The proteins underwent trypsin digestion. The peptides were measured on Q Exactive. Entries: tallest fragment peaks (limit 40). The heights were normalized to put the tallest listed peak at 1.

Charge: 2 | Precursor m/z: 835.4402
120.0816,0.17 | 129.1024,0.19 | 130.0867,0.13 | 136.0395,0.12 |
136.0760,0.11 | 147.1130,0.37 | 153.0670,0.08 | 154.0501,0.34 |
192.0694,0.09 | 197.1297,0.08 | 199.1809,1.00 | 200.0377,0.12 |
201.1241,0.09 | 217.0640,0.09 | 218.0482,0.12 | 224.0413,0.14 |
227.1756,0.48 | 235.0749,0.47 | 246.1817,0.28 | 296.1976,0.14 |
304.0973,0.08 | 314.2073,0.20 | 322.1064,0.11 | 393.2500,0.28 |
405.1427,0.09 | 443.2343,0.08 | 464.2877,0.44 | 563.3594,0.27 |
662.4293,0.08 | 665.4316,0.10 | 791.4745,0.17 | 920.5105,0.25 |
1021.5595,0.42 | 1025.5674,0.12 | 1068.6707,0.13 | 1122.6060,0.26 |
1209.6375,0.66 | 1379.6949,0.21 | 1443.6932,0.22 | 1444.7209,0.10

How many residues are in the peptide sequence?
It has 15 residues.

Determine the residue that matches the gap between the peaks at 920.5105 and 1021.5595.
The observed gap, 101.0490, agrees with the residue mass of threonine (T), 101.0477.

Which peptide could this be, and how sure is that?
ILSM[Oxidation]STTEEVVAFVK, probability 0.99

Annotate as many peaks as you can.
- 147.1130: y1
- 246.1817: y2
- 393.2500: y3
- 464.2877: y4
- 563.3594: y5
- 662.4293: y6
- 791.4745: y7
- 920.5105: y8
- 1021.5595: y9
- 1122.6060: y10
- 1209.6375: y11
- 1443.6932: y13
- 227.1756: b2
- 314.2073: b3
- 129.1024: y1-H2O
- 130.0867: y1-NH3
- 296.1976: b3-H2O
- 443.2343: b4-H2O
- 199.1809: a2
- 201.1241: int(LS)
- 217.0640: int(SM[Oxidation]-H2O)
- 235.0749: int(SM[Oxidation])
- 304.0973: int(SM[Oxidation]S-H2O)
- 322.1064: int(SM[Oxidation]S)
- 120.0816: immonium F